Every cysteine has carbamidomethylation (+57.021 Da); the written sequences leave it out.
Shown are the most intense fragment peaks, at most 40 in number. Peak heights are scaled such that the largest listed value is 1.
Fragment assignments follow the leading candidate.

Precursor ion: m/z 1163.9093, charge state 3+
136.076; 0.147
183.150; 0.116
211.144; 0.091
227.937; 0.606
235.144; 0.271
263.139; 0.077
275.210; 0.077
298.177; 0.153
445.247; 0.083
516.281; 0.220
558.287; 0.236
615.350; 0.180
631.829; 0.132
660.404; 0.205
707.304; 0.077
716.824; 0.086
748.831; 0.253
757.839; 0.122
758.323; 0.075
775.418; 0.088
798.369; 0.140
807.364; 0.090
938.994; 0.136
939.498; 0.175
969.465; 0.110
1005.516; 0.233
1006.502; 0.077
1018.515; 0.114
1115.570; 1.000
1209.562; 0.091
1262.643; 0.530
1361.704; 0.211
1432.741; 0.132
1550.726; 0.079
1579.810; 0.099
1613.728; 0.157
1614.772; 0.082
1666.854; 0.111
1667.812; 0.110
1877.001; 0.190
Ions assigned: 136.076 is imm(Y) | 183.150 is int PI-CO | 211.144 is int PI | 235.144 is a2 | 263.139 is b2 | 275.210 is y2 | 298.177 is int TVP | 445.247 is int PISF | 516.281 is int PISFA | 558.287 is y10 2+ | 615.350 is int PISFAV | 631.829 is y11 2+ | 660.404 is y6 | 707.304 is b7 | 748.831 is b15-H2O 2+ | 757.839 is b15 2+ | 775.418 is y7 | 798.369 is b16-H2O 2+ | 807.364 is b16 2+ | 938.994 is y17 2+ | 939.498 is y17 2+ iso1 | 1005.516 is b10 | 1018.515 is y9 | 1115.570 is y10 | 1209.562 is b12 | 1262.643 is y11 | 1361.704 is y12 | 1432.741 is y13 | 1579.810 is y14 | 1613.728 is b16 | 1666.854 is y15 | 1877.001 is y17
ID: YVGGTNDKGIGM[+15.9949]GM[+15.9949]TVPISFAVFPNEDGSLQKK
Estimated confidence: near certain, 99%
Error: +3.0 ppm; Share of listed intensity explained: 83%; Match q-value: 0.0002; From protein: Heme-binding protein 1 (Hebp1, G5BYF2); Position in protein: 65-97; Protein's organism: Heterocephalus glaber

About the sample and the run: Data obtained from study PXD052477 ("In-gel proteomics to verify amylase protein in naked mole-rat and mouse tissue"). The study covers Mus musculus and Heterocephalus glaber. The sample: extract: in-gel tryptic digest. The digesting enzyme was trypsin. The mass spectrometer used was Orbitrap Exploris 480, with HCD as the fragmentation method.